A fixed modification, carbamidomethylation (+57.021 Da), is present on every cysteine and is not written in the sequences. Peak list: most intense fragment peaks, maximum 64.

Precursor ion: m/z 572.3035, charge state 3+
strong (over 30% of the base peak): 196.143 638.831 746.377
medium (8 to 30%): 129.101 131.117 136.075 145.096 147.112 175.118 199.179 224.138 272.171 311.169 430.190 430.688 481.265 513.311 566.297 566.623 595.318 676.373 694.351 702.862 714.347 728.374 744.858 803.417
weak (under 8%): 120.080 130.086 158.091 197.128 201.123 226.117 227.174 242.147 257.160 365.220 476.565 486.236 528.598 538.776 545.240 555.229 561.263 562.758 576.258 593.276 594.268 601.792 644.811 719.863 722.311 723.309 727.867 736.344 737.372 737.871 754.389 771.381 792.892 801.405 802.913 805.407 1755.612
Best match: QLS[Dehydrated]QSLDREYPQIR, likely, 80%; none of these, unlikely, 20%
Neutral mass: 1713.889 Da
Ions assigned: 175.12 is y1+ +R, 513.31 is y4+ +PQI, 257.16 is y4++, 676.37 is y5+ +Y, 805.41 is y6+ +E, 481.27 is y7++ +R, 538.78 is y8++ +D, 595.32 is y9++ +L, 638.83 is y10++ +S, 702.86 is y11++ +Q, 737.37 is y12++ +S[Dehydrated], 242.15 is b2+ +QL, 311.17 is b3+ +S[Dehydrated], 601.79 is b10++, 714.35 is b12++ +PQ, 158.09 is y1-NH3+, 694.35 is y11-NH3++, 728.37 is y12-H2O++, 224.14 is b2-H2O+, 593.28 is b10-NH3++, 566.30 is parent-H2O+++, 566.62 is parent-NH3+++, 201.12 is SL internal, 226.12 is PQ internal, 136.08 is imm Y, 737.87 is y12++ 13C

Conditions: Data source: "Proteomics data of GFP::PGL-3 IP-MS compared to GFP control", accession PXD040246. Sample source (organism): Caenorhabditis elegans. Experimental condition: material: embryos; treatment: heat stress (26 °C); extract: GFP-Trap immunoprecipitation. Enzyme: trypsin. For these measurements the instrument was Orbitrap Exploris 480 and fragmentation was done by HCD.